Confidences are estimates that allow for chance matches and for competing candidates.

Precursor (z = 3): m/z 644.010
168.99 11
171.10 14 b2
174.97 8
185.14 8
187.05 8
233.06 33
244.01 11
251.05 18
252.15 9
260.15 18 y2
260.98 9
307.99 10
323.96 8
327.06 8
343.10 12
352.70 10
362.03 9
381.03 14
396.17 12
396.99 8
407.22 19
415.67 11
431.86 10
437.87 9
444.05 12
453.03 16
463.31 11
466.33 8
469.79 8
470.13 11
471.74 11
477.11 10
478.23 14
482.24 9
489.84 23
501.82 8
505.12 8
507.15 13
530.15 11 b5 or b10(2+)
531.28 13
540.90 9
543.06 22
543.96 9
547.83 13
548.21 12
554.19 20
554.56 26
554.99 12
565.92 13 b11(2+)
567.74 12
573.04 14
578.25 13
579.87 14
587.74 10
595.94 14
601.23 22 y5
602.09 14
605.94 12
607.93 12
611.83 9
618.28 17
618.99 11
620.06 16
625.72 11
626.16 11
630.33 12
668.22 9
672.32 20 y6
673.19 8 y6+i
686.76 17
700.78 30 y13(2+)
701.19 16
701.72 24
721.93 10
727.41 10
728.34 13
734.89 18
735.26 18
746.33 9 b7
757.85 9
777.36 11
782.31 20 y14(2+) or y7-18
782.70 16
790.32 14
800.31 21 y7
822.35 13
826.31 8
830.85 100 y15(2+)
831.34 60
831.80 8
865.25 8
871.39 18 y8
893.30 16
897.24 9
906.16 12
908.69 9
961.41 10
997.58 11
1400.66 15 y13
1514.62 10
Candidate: LGVPYTDAEIAKAPDELK (prob. 0.99)
Intensity explained: 22%; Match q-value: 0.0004; Source protein: Cbb3-type cytochrome oxidase, monoheme subunit II (ccoO, Q0K9A7); Measured neutral mass: 1929.008 Da

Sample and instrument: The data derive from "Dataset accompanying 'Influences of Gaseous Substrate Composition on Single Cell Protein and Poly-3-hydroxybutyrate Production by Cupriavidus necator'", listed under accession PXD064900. The sample derives from Cupriavidus necator H16. Conditions of this sample: strain: H16 (ATCC 17699); material: cell pellet; medium: defined minimal medium DSM 55 modified. Cleaved with trypsin. These spectra were measured on Orbitrap Fusion Lumos. Fragments were measured at unit resolution, so match them within 0.5 m/z.